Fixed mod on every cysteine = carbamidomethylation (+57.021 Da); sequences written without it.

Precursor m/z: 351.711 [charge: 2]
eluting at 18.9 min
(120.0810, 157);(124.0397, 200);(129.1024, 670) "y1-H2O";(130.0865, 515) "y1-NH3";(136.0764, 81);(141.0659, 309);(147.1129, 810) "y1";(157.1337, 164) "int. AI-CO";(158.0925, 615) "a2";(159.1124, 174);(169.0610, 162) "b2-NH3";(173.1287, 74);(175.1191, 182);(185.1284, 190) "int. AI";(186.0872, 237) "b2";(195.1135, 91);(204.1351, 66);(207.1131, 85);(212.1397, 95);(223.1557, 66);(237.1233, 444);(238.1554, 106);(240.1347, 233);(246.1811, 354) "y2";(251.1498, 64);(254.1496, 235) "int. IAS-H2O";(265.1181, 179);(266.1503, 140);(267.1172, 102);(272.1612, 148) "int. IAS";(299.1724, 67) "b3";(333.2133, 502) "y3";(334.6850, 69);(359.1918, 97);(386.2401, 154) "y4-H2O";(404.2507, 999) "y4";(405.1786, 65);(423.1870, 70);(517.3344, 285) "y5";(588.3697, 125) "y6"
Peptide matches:
1) NAIASVK: confident
Calculated mass: 701.4072 Da | Intensity explained: 66% | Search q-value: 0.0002 | Protein match: L-serine dehydratase (sdaA, B4EYC1) | Organism: Proteus mirabilis | Neutral mass: 701.407 Da | Order taken from the database: none

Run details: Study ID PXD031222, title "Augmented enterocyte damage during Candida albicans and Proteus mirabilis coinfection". The study covers Candida albicans and Proteus mirabilis HI4320. Experimental condition: strain: HI4320; medium: KBM cell culture medium; treatment: none (unconditioned medium); time: 5 h. The sample was digested using trypsin. Run on Q Exactive HF.